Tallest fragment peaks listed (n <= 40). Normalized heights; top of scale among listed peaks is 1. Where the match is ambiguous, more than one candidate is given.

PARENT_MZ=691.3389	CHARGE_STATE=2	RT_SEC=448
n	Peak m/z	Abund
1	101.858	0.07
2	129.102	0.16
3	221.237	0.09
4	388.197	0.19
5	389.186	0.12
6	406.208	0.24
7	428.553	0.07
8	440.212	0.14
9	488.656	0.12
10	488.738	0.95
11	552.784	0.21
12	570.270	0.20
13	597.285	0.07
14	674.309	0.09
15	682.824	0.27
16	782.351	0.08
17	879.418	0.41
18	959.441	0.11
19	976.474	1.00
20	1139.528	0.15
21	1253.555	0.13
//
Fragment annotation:
388.197,b3-H2O
389.186,b3-NH3
406.208,b3
440.212,y8^2+
488.738,y9^2+
570.270,y10^2+
597.285,y5
682.824,precursor-NH3^2+
879.418,y8
959.441,y9-NH3
976.474,y9
1139.528,y10
Leading candidate: KNYPPGQHGNNR - near certain
Calculated monoisotopic mass: 1380.6647 Da
Precursor error: -1.0 ppm
Share of listed intensity explained: 79%
Backbone bonds with an ion: 4 of 11
Species: Cellulophaga lytica
Stretches of unproven order: K1-N2, P5-Q7, H8-R12

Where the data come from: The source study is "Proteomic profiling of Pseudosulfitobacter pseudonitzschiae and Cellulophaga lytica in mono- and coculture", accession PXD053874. The study's record names Cellulophaga lytica and Pseudosulfitobacter pseudonitzschiae. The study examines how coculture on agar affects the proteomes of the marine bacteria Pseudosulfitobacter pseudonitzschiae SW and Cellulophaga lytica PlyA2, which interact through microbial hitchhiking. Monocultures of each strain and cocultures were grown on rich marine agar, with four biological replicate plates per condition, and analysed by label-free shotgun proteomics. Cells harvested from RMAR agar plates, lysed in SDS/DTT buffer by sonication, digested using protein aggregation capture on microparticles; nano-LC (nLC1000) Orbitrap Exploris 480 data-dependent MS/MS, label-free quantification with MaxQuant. Conditions of this sample: material: cells from agar colonies; medium: RMAR agar (1.2% agar). Proteins were digested with trypsin. MS2 spectra: HCD, acquired on Orbitrap Exploris 480.